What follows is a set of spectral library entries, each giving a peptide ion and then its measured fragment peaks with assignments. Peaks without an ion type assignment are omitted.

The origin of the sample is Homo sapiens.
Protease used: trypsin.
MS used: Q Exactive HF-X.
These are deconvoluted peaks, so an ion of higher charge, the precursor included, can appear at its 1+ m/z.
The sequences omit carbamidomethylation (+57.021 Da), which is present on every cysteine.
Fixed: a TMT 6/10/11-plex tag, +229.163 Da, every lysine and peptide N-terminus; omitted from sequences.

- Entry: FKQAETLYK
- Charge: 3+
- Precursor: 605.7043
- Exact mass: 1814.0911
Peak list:
mz:136.076 ab:6 Imm-Y / mz:230.171 ab:84 cleaved tag / mz:349.245 ab:6 a1 / mz:376.277 ab:27 y1 / mz:377.240 ab:10 b1 / mz:539.340 ab:28 y2 /
mz:652.425 ab:11 y3 / mz:706.503 ab:8 a2 / mz:719.939 ab:5 y8++ / mz:734.498 ab:11 b2 / mz:753.473 ab:13 y4 / mz:834.562 ab:14 a3 /
mz:862.557 ab:19 b3 / mz:882.516 ab:7 y5 / mz:905.600 ab:12 a4 / mz:933.594 ab:13 b4 / mz:953.552 ab:6 y6 / mz:1034.642 ab:18 a5 /
mz:1062.637 ab:42 b5 / mz:1135.689 ab:10 a6 / mz:1145.672 ab:7 b6-H2O / mz:1163.685 ab:37 b6 / mz:1248.773 ab:7 a7 / mz:1276.768 ab:13 b7 /
mz:1439.829 ab:8 b8 / mz:1815.102 ab:100 p
Reliability: confident

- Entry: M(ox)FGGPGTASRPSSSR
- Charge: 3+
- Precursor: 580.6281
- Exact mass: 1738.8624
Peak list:
mz:112.087 ab:21 Imm-R-NH3 / mz:120.081 ab:10 Imm-F / mz:158.093 ab:16 y1-NH3 / mz:175.119 ab:57 y1 / mz:230.171 ab:100 cleaved tag / mz:267.138 ab:10 y5++ /
mz:349.184 ab:5 y3 / mz:436.216 ab:7 y4 / mz:533.268 ab:66 y5 / mz:574.323 ab:36 b4-CH4SO / mz:638.318 ab:6 b4 / mz:847.440 ab:24 y8 /
mz:1216.605 ab:28 y13 / mz:1363.672 ab:36 y14
Reliability: confident

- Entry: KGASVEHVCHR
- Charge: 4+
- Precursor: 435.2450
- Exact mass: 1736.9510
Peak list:
mz:102.055 ab:4 Imm-E / mz:110.072 ab:100 Imm-H / mz:112.087 ab:4 Imm-R-NH3 / mz:157.109 ab:2 y1-H2O / mz:158.093 ab:5 y1-NH3 / mz:175.119 ab:15 y1 /
mz:216.099 ab:2 internal GAS / mz:230.171 ab:21 cleaved tag / mz:401.763 ab:4 b4++ / mz:472.210 ab:2 y3 / mz:571.279 ab:2 y4 / mz:715.488 ab:2 b3 /
mz:1002.636 ab:3 a6 / mz:1030.634 ab:4 b6
Reliability: confident

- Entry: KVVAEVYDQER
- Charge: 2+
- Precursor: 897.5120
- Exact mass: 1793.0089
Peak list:
mz:112.087 ab:4 Imm-R-NH3 / mz:158.093 ab:10 y1-NH3 / mz:175.119 ab:54 y1 / mz:230.171 ab:49 cleaved tag / mz:287.136 ab:4 y2-NH3 / mz:304.162 ab:7 y2 /
mz:414.210 ab:8 y3-H2O / mz:415.195 ab:7 y3-NH3 / mz:432.221 ab:100 y3 / mz:493.327 ab:15 b5++ / mz:547.248 ab:5 y4 / mz:559.434 ab:13 a1 /
mz:587.430 ab:44 b1 / mz:658.503 ab:9 a2 / mz:686.498 ab:21 b2 / mz:710.311 ab:4 y5 / mz:757.571 ab:5 a3 / mz:785.567 ab:23 b3 /
mz:809.381 ab:17 y6 / mz:856.605 ab:10 b4 / mz:957.653 ab:5 a5 / mz:985.647 ab:12 b5 / mz:1009.460 ab:11 y8 / mz:1056.722 ab:8 a6 /
mz:1084.716 ab:38 b6 / mz:1108.531 ab:14 y9 / mz:1247.779 ab:13 b7 / mz:1362.807 ab:40 b8
Reliability: confident

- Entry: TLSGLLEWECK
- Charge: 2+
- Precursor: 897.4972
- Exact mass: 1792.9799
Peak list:
mz:102.055 ab:5 Imm-E / mz:133.043 ab:4 Imm-C(cam) / mz:159.092 ab:11 Imm-W / mz:230.171 ab:100 cleaved tag / mz:303.224 ab:8 a1 / mz:331.219 ab:21 b1 /
mz:376.277 ab:19 y1 / mz:416.308 ab:4 a2 / mz:444.303 ab:11 b2 / mz:531.336 ab:9 b3 / mz:536.308 ab:17 y2 / mz:588.357 ab:14 b4 /
mz:665.352 ab:8 y3 / mz:673.448 ab:9 a5 / mz:701.443 ab:15 b5 / mz:814.527 ab:9 b6 / mz:851.432 ab:12 y4 / mz:943.570 ab:14 b7 /
mz:980.475 ab:7 y5 / mz:1093.561 ab:6 y6 / mz:1263.663 ab:4 y8 / mz:1350.698 ab:5 y9 / mz:1793.994 ab:39 p
Reliability: confident